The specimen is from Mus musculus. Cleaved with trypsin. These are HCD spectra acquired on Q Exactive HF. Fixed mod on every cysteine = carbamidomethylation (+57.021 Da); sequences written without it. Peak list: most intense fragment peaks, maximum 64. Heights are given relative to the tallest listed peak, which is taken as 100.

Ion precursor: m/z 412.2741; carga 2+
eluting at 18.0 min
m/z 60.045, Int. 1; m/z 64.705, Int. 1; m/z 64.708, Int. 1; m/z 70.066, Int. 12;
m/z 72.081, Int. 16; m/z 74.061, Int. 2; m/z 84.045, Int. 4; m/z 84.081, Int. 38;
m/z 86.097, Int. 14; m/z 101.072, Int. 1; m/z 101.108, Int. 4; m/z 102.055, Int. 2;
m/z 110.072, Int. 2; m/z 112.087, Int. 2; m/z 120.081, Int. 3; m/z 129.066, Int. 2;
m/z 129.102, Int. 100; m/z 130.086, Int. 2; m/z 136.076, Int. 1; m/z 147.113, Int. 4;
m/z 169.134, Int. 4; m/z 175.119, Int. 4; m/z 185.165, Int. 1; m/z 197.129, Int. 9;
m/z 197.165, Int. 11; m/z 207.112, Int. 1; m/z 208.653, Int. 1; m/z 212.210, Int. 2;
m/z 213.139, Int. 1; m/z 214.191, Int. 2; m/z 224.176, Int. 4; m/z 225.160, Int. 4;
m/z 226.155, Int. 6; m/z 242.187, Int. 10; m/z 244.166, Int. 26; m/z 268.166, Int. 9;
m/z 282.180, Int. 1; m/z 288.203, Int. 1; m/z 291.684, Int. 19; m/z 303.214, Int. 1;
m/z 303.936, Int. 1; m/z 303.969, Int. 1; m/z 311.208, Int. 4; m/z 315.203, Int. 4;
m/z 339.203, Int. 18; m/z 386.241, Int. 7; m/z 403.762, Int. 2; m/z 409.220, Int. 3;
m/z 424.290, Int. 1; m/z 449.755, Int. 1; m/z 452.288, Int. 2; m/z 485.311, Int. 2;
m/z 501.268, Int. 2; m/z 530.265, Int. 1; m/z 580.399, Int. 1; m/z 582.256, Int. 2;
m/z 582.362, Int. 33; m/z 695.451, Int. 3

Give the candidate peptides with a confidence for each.
KLPVAAPK
P(correct): 99%
Competing matches: none close

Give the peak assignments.
70.066 -> immonium P, 72.081 -> immonium V, 84.081 -> immonium K-NH3, 86.097 -> immonium L/I, 101.108 -> a_1, 129.102 -> y_1-H2O, 130.086 -> y_1-NH3, 147.113 -> y_1, 169.134 -> internal PV-CO, 197.129 -> internal PV, 214.191 -> a_2, 224.176 -> b_2-H2O, 225.160 -> b_2-NH3, 226.155 -> y_2-H2O, 242.187 -> b_2, 244.166 -> y_2, 268.166 -> internal PVA, 282.180 -> b_6-NH3²⁺, 291.684 -> y_6²⁺, 315.203 -> y_3, 339.203 -> internal PVAA, 386.241 -> y_4, 403.762 -> prec-NH3²⁺, 485.311 -> y_5, 582.362 -> y_6, 695.451 -> y_7